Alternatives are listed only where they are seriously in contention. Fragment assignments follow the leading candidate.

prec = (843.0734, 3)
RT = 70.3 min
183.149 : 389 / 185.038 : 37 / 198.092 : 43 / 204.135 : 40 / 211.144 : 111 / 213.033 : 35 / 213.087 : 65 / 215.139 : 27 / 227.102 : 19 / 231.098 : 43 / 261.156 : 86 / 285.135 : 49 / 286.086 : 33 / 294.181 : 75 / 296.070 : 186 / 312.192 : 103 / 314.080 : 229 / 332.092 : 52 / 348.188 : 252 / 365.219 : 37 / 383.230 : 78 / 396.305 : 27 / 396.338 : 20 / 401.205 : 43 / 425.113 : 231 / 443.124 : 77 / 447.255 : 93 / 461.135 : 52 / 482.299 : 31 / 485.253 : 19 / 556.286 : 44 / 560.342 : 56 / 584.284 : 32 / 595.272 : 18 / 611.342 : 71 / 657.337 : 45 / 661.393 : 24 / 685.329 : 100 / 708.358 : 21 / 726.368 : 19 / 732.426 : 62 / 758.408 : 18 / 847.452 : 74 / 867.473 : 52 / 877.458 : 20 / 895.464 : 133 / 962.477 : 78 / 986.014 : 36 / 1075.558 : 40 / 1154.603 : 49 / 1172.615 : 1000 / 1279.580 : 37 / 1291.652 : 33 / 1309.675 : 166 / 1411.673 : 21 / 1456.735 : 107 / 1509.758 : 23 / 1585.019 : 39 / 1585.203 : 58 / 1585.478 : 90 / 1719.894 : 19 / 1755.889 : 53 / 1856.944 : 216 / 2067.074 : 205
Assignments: 204.135 (y2), 261.156 (y3), 348.188 (y4), 447.255 (y5), 560.342 (y6), 661.393 (y7), 732.426 (y8), 847.452 (y9), 962.477 (y10), 1075.558 (y11), 1172.615 (y12), 1309.675 (y13), 1456.735 (y14), 1755.889 (y17), 1856.944 (y18), 2067.074 (y20), 332.092 (b3), 461.135 (b4), 1154.603 (y12-H2O), 1291.652 (y13-H2O), 213.033 (b2-H2O), 314.080 (b3-H2O), 443.124 (b4-H2O), 183.149 (internal PI-CO), 211.144 (internal PI), 213.087 (internal TE-H2O), 215.139 (internal IT), 227.102 (internal EP), 231.098 (internal TE), 285.135 (internal FH), 294.181 (internal PIT-H2O), 312.192 (internal PIT), 383.230 (internal PITA), 401.205 (internal TAVE), 482.299 (internal PITAV), 611.342 (internal PITAVE)
Suggested sequence: C(+39.99)STEPITAVEFHPLDDATLVSGGK (fair)
Precursor neutral mass: 2526.198 Da

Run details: The biological source of the sample is Schistosoma mansoni. Sample details: material: esophageal fragment; time: adult, 45 days after mouse infection. The digesting enzyme was trypsin.